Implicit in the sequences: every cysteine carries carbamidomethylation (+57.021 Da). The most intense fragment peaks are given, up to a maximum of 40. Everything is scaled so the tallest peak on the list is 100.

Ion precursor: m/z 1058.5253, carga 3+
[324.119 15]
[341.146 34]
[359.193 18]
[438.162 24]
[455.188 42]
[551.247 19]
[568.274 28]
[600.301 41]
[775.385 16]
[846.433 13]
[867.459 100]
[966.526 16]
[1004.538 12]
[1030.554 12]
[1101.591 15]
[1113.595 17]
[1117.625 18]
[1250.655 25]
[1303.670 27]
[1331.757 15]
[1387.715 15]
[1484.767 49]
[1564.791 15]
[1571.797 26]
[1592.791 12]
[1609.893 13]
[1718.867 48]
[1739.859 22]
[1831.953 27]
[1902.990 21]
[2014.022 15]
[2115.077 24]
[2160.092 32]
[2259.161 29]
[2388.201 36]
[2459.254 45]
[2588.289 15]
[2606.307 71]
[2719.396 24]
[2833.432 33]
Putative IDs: {"NPENIFAEVEQAIFSPHHFVPGIGPSPDK": "near certain, 99%"}
Modified residues: none; Formula: C146H213N37O43; Monoisotopic mass: 3172.5618 Da; Intensity explained: 83%; Bond coverage: 19 of 28; Species: Streptomyces rimosus; Neutral mass: 3172.554 Da; Order not shown by the fragments: N1-E3, E10-Q11, P21-I23, G24-S26, P27-K29
Assignments: 324.119 [b3-NH3], 341.146 [b3], 359.193 [y3], 438.162 [b4-NH3], 455.188 [b4], 551.247 [b5-NH3], 568.274 [b5], 600.301 [y6], 867.459 [y9], 966.526 [y10], 1113.595 [y11], 1250.655 [y12], 1303.670 [y24^2], 1387.715 [y13], 1484.767 [y14], 1571.797 [y15], 1718.867 [y16], 1831.953 [y17], 1902.990 [y18], 2014.022 [y19-NH3], 2160.092 [y20], 2259.161 [y21], 2388.201 [y22], 2459.254 [y23], 2588.289 [y24-H2O], 2606.307 [y24], 2719.396 [y25], 2833.432 [y26]

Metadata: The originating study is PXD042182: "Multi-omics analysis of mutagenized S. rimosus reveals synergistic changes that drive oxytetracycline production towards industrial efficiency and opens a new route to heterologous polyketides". The sample material stems from Streptomyces rimosus subsp. rimosus. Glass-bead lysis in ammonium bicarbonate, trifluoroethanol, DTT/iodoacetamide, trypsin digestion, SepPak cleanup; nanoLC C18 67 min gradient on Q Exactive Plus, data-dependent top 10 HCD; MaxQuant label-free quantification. Experimental condition: material: cells. The digest was prepared with trypsin. Charge deconvolution was applied to those fragments whose charge was readable.